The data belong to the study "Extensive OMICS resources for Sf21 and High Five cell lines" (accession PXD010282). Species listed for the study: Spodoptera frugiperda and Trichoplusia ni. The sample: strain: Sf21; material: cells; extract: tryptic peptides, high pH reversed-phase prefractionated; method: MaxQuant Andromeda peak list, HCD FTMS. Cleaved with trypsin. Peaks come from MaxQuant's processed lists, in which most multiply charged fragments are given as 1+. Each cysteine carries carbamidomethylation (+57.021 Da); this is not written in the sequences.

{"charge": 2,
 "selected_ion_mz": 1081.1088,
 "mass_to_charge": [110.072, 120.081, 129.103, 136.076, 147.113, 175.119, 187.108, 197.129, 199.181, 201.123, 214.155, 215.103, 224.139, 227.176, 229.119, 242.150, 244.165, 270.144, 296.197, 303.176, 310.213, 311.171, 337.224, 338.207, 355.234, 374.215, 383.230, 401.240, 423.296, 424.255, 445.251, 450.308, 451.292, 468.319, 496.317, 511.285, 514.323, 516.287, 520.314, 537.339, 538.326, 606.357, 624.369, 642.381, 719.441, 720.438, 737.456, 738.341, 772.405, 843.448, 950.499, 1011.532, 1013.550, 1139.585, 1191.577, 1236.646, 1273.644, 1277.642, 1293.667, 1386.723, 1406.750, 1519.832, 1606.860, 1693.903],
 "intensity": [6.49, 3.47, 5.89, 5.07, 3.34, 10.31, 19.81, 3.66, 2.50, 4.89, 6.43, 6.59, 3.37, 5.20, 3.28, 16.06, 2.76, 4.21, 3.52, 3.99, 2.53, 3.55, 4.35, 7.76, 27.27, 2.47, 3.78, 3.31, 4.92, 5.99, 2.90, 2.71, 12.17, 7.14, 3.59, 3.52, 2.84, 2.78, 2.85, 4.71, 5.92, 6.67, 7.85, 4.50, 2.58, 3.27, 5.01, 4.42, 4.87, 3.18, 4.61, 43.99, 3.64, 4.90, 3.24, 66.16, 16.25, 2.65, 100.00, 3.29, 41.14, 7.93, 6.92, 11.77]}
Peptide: QLLLSSLLGPGAPAAGAQAAAGAR
Certainty: very high, 99%
Other possibilities: none found
Mods: none
Calculated monoisotopic mass: 2160.2015 Da
Error: +0.7 ppm
Intensity explained: 75%
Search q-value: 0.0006
Peak assignments: 175.119 [y1] | 199.181 [LL-CO internal] | 201.123 [LS internal] | 214.155 [a2] | 224.139 [b2-H2O] | 227.176 [LL internal] | 242.150 [b2] | 303.176 [y3] | 311.171 [APAA internal] | 337.224 [b3-H2O] | 338.207 [b3-NH3] | 355.234 [b3] | 374.215 [y4] | 401.240 [LLSS internal] | 445.251 [y5] | 450.308 [b4-H2O] | 451.292 [b4-NH3] | 468.319 [b4] | 516.287 [y6] | 537.339 [b5-H2O] | 538.326 [b5-NH3] | 624.369 [b6-H2O] | 642.381 [b6] | 737.456 [b7-H2O] | 772.405 [y9] | 843.448 [y10] | 1011.532 [y12] | 1139.585 [y14] | 1236.646 [y15] | 1293.667 [y16] | 1406.750 [y17] | 1519.832 [y18] | 1606.860 [y19] | 1693.903 [y20]